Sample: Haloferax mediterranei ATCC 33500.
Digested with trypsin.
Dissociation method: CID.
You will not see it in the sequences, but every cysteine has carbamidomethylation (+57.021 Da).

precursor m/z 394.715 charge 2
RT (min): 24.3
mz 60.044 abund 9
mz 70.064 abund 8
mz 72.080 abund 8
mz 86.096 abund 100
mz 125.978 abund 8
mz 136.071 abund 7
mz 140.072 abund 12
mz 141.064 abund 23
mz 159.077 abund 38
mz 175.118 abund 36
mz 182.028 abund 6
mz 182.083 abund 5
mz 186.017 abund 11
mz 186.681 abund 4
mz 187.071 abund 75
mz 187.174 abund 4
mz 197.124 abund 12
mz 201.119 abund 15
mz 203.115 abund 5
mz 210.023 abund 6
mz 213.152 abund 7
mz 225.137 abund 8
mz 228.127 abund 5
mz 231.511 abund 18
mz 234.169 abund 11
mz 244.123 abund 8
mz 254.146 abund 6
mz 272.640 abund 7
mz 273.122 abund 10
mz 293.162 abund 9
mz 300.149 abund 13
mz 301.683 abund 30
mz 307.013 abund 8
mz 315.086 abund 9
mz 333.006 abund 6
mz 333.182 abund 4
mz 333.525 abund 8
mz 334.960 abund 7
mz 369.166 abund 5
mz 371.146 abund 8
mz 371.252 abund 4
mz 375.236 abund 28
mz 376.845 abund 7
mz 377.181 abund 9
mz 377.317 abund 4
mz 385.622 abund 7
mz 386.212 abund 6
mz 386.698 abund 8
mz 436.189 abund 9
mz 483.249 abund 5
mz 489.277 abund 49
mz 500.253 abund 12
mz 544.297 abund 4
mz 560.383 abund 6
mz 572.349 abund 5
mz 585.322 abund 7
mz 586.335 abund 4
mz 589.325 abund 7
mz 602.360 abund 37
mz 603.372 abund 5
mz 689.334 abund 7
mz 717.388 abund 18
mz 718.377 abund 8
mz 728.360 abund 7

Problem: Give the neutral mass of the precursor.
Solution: It comes to 787.415 Da, via (m/z − 1.00728) × 2.

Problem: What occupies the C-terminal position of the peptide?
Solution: Arginine, written R.

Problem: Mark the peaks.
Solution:
175.118  y1+ +R
375.236  y3+ +SL
489.277  y4+ +N
602.360  y5+ +I
301.683  y5++
717.388  y6+ +D
187.071  b2+ +AD
159.077  a2+
60.044  Imm-S
86.096  Imm-L/I

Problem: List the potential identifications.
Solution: ADINSLR
ID confidence: 98%

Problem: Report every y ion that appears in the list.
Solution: y1, y3, y4, y5 and y6.